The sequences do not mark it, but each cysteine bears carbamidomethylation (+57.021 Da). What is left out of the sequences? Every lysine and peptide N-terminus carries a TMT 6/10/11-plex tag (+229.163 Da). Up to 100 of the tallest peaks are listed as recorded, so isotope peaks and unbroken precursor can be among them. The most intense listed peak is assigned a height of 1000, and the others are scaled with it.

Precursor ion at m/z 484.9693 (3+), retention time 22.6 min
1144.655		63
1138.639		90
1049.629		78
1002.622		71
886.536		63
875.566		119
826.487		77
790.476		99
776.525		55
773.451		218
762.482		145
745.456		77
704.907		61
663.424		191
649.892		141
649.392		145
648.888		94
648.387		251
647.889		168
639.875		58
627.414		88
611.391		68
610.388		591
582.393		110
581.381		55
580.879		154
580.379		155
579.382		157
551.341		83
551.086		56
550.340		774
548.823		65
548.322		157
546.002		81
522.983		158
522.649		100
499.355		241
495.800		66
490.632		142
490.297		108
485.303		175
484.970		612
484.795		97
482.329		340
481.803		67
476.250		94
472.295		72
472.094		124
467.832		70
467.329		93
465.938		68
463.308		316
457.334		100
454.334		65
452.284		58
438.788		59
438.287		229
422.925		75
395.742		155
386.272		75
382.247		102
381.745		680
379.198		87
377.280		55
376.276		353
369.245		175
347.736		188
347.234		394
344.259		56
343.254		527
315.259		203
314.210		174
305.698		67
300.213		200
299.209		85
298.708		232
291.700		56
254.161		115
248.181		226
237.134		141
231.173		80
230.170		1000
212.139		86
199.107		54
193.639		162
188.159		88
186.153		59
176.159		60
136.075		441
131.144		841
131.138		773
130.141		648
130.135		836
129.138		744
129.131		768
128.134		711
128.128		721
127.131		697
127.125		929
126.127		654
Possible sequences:
* RLQYLSSK (99%)
PTMs: only the fixed ones | Formula: C60[13C]8H115N15[15N]2O17 | Monoisotopic mass: 1451.8866 Da | Intensity explained: 66% | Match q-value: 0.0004 | Protein's organism: Rattus norvegicus | Observed mass: 1451.886 Da
Interpreted peaks: 126.127 (reporter ion), 127.125 (reporter ion), 127.131 (reporter ion), 128.128 (reporter ion), 128.134 (reporter ion), 129.131 (reporter ion), 129.138 (reporter ion), 130.135 (reporter ion), 130.141 (reporter ion), 131.138 (reporter ion), 131.144 (reporter ion), 136.075 (immonium Y), 193.639 (b1++), 230.170 (whole tag), 231.173 (whole tag isotope), 305.698 (b3-NH3++), 314.210 (b3++), 376.276 (y1), 377.280 (y1 isotope), 386.272 (b1), 395.742 (b4++), 452.284 (b5++), 463.308 (y2), 482.329 (b2-NH3), 484.970 (prec+++), 485.303 (prec+++ isotope), 495.800 (b6++), 499.355 (b2), 550.340 (y3), 551.341 (y3 isotope), 610.388 (b3-NH3), 611.391 (b3-NH3 isotope), 627.414 (b3), 663.424 (y4), 762.482 (a4), 773.451 (b4-NH3), 790.476 (b4), 826.487 (y5), 886.536 (b5-NH3), 1049.629 (y7-H2O)

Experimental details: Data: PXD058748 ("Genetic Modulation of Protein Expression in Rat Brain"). The biological source of the sample is Rattus norvegicus. The sample: material: whole brain. Digest: trypsin. Setup: Orbitrap Fusion, HCD.